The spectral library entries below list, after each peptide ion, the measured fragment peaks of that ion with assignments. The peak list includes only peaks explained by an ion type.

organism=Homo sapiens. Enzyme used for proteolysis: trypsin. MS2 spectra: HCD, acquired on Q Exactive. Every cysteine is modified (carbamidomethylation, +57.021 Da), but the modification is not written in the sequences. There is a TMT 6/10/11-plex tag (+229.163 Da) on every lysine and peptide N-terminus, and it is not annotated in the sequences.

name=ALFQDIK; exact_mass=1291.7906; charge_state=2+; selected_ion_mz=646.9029
101.07(4.3) Imm-Q
120.08(15.3) Imm-F
230.17(100.0) tag ion
244.09(5.0) int(QD)
273.21(27.1) a(1)
301.21(62.7) b(1)
376.27(44.4) y(1)
386.30(16.1) a(2)
391.16(6.9) int(FQD)
414.29(47.5) b(2)
489.36(71.1) y(2)
533.36(8.7) a(3)
561.36(27.7) b(3)
604.39(25.4) y(3)
661.42(6.1) a(4)
689.42(13.3) b(4)
715.42(6.0) y(4)-NH3
732.45(15.2) y(4)
804.44(71.5) b(5)
879.51(21.9) y(5)
917.53(9.7) b(6)
992.60(14.0) y(6)
//
Est. probability: 99%

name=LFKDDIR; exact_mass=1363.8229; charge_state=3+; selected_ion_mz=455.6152
112.09(4.9) Imm-R-NH3
120.08(10.5) Imm-F
158.09(6.5) y(1)-NH3
175.12(39.1) y(1)
230.17(31.8) tag ion
271.18(9.6) y(2)-NH3
288.20(100.0) y(2)
315.26(5.0) a(1)
343.25(15.5) b(1)
403.23(5.9) y(3)
481.81(9.3) b(4)^2
490.32(3.8) b(2)
530.31(5.0) b(5)-H2O^2
539.32(44.9) b(5)^2
735.39(4.8) int(FKDD)
//
Est. probability: 98%

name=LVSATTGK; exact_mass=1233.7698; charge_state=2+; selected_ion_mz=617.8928
230.17(100.0) tag ion
315.26(27.4) a(1)
343.25(51.6) b(1)
376.28(25.1) y(1)
414.33(6.7) a(2)
433.30(14.4) y(2)
442.32(19.0) b(2)
529.35(12.9) b(3)
534.34(15.2) y(3)
600.39(10.7) b(4)
608.89(5.4) prec-H2O^2
635.39(14.8) y(4)
701.44(7.8) b(5)
706.43(10.0) y(5)
793.46(24.9) y(6)
802.49(3.4) b(6)
859.51(4.4) b(7)
892.53(26.2) y(7)
//
Est. probability: 99%